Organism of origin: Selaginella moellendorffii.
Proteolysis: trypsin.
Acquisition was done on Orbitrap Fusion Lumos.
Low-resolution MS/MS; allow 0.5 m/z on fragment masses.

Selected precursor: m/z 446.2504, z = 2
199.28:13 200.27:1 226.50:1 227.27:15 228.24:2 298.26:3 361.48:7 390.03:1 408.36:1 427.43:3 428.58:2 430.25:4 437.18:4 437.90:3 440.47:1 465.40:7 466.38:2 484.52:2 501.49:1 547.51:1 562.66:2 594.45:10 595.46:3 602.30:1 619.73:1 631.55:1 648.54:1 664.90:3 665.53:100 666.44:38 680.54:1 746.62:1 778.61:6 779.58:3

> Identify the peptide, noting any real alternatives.
LLAEGFNK
Confidence: 99%
Competing matches: nothing close

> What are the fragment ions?
y4+ = 465.40, y5+ +E = 594.45, y6+ +A = 665.53, y7+ +L = 778.61, b2+ +LL = 227.27, b3+ +A = 298.26, b4+ +E = 427.43, a2+ = 199.28, y5+ M+1 = 595.46, y6+ M+1 = 666.44, y7+ M+1 = 779.58

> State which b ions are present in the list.
b2, b3 and b4.

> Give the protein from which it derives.
alanine transaminase (SELMODRAFT_91640, D8REX7), residues 398 to 405; number of other genes with the same peptide: 1.